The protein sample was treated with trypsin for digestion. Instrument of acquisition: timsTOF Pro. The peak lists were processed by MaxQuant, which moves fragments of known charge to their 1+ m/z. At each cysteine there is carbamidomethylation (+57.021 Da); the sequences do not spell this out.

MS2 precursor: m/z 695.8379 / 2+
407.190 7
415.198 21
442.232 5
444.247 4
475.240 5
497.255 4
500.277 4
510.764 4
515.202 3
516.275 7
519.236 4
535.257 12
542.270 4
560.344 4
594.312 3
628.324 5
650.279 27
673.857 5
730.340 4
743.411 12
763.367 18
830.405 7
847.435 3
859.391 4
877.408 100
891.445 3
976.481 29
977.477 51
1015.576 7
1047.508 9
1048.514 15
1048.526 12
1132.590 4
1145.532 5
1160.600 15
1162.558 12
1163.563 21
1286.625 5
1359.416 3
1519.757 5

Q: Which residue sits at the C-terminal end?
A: Lysine, K.

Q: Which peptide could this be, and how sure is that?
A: DLWVNIDQMEK
Posterior probability: 99%
Close rivals: n/a

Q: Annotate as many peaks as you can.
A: 407.190 [y3]; 415.198 [b3]; 442.232 [internal VNID]; 535.257 [y4]; 650.279 [y5]; 763.367 [y6]; 859.391 [y7-H2O]; 877.408 [y7]; 976.481 [y8]; 1145.532 [y9-NH3]; 1162.558 [y9]

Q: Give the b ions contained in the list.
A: b3.

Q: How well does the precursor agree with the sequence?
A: The calculated value is m/z 695.8372, and the resulting error is +1.0 ppm.

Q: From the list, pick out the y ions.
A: y3, y4, y5, y6, y7, y8 and y9.

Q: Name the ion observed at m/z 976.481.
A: The identity of the m/z 976.481 peak is y8: the last 8 residues (VNIDQMEK), charge 1+.